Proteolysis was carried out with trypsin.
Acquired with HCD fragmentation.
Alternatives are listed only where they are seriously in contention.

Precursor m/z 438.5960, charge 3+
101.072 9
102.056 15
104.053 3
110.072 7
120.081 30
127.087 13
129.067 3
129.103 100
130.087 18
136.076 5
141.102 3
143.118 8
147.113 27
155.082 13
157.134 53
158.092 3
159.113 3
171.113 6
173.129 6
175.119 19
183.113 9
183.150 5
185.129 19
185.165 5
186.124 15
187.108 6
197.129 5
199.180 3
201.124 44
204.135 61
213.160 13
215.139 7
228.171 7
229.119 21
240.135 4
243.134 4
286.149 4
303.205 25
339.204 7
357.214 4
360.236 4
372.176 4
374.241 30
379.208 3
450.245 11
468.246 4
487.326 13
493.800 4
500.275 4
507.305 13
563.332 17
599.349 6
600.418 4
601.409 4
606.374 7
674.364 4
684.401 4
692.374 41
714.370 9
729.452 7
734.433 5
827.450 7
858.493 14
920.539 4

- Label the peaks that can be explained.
  147.113 [y(1) +K]; 204.135 [y(2) +G]; 303.205 [y(3) +V]; 374.241 [y(4) +A]; 487.326 [y(5) +L]; 729.452 [y(7) +EL]; 858.493 [y(8) +E]; 493.800 [y(9)^2 +K]; 229.119 [b(2) +VE]; 714.370 [b(6)]; 827.450 [b(7) +L]; 129.103 [y(1)-18]; 130.087 [y(1)-17]; 186.124 [y(2)-18]; 187.108 [y(2)-17]; 357.214 [y(4)-17]; 599.349 [y(11)-17^2]; 201.124 [a(2)]; 372.176 [internal EEL]; 500.275 [internal KEEL]; 102.056 [immonium E]

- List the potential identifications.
  1. VEVKEELLAVGK	0.99

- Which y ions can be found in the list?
  y1, y2, y3, y4, y5, y7, y8 and y9.

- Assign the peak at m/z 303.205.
  The peak at m/z 303.205 belongs to y(3), i.e. the last 3 residues (VGK), charge 1+.